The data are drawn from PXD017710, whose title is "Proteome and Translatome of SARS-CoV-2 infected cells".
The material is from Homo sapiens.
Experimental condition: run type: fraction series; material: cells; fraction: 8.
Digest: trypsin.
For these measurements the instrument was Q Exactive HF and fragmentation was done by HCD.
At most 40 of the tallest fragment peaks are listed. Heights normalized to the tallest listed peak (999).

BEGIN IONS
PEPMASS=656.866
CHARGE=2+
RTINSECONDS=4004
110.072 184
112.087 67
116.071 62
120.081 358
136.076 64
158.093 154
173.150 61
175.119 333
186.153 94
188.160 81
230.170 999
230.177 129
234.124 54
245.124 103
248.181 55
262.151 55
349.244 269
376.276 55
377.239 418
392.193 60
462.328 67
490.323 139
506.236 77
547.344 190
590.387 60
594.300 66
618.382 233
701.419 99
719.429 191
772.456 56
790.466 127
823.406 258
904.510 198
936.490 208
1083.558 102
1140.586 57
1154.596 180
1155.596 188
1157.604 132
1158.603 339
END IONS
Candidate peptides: {"[TMT6plex]-FIGATANFSR": "99%"}
Modifications: a TMT 6/10/11-plex tag on the N-terminus
Explained intensity: 72%
Protein's organism: Homo sapiens
Peak annotations:
| m/z | ion |
|---|---|
| 230.170 | whole tag |
| 377.239 | b1 |
| 120.081 | imm. F |
| 175.119 | y1 |
| 349.244 | a1 |
| 823.406 | y8 |
| 618.382 | b4 |
| 936.490 | y9 |
| 904.510 | b7 |
| 719.429 | b5 |
| 547.344 | b3 |
| 158.093 | y1-NH3 |
| 490.323 | b2 |
| 790.466 | b6 |
| 245.124 | y2-NH3 |
| 701.419 | b5-H2O |
| 506.236 | y4-NH3 |
| 462.328 | a2 |
| 112.087 | imm. R-NH3 |
| 594.300 | y5 |
| 392.193 | y3-NH3 |
| 590.387 | a4 |
| 772.456 | b6-H2O |
| 262.151 | y2 |